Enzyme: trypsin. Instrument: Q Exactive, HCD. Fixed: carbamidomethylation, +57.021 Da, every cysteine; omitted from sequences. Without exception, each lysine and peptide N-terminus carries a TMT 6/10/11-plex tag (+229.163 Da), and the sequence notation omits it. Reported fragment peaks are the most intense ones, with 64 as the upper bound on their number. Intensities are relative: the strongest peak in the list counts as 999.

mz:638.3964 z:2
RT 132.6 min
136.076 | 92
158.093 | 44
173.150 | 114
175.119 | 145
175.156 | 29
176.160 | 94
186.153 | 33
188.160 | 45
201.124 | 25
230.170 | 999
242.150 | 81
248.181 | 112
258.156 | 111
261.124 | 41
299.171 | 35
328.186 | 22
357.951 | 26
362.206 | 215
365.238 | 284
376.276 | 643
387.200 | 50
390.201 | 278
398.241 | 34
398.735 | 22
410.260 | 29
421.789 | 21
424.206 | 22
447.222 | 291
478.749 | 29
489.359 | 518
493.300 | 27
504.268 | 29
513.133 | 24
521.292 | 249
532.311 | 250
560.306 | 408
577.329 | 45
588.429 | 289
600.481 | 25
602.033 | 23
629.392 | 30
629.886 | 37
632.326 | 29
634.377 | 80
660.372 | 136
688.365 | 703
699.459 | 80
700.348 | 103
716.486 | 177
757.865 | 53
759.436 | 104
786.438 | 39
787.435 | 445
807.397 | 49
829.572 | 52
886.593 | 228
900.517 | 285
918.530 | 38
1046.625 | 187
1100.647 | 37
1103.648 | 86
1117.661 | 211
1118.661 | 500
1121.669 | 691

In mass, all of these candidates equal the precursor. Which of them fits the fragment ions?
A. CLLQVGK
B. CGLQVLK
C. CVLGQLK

B, that is, CGLQVLK.

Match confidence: 99%
Peaks accounted for: {"230.170": "whole tag", "242.150": "internal LQ", "299.171": "internal GLQ", "362.206": "a1", "376.276": "y1", "390.201": "b1", "398.241": "internal GLQV", "447.222": "b2", "489.359": "y2", "532.311": "a3", "560.306": "b3", "588.429": "y3", "629.392": "prec-H2O^2+", "629.886": "prec-NH3^2+", "660.372": "a4", "688.365": "b4", "699.459": "y4-NH3", "716.486": "y4", "759.436": "a5", "787.435": "b5", "829.572": "y5", "886.593": "y6", "900.517": "b6"}